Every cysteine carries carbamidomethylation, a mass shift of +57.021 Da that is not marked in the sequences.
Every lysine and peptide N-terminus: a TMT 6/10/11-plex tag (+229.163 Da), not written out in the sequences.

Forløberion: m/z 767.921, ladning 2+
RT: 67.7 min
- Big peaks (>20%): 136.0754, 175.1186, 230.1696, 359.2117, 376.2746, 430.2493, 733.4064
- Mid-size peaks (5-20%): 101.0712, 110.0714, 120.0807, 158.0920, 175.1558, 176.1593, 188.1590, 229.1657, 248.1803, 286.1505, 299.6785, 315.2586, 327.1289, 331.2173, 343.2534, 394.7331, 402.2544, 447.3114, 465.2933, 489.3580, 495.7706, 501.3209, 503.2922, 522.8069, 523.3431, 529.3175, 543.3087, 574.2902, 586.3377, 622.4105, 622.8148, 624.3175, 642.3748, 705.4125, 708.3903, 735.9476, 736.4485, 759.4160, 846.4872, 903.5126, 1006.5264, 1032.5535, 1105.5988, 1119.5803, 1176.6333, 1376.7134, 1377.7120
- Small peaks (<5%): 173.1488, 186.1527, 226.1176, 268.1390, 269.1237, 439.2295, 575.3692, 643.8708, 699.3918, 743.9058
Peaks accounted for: {"imm(Q)": 101.0712, "imm(F)": 120.0807, "y1-NH3": 158.0920, "y1": 175.1186, "tag ion": 230.1696, "y2-NH3": 286.1505, "a1": 331.2173, "b1": 359.2117, "a2": 402.2544, "b2": 430.2493, "a3": 501.3209, "y4": 503.2922, "b3": 529.3175, "b4": 586.3377, "a5": 705.4125, "b5": 733.4064, "prec-NH3^2": 759.4160, "b6": 846.4872, "b7": 903.5126, "y9": 1006.5264, "b8": 1032.5535, "y10": 1105.5988, "b9": 1119.5803, "y11": 1176.6333}
ID: EAVGFLGESLQR (99%)
Chemical formula: C65[13C]4H112N17[15N]O21
Calculated monoisotopic mass: 1533.8354 Da
Matched intensity: 52%
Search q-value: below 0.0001
Taxon: Mus musculus
Neutral mass: 1533.827 Da
Residues the ladder does not order: L10-Q11

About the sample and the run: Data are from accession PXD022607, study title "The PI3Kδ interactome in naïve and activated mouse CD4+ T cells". Species of origin: Mus musculus. The sample: material: CD4+ T cell blasts; extract: streptavidin affinity purification; mixed: p110δ-AviTag vs control pull-down, unstimulated vs TCR-stimulated. Cleaved with trypsin. Fragmentation: HCD; instrument: Q Exactive Plus.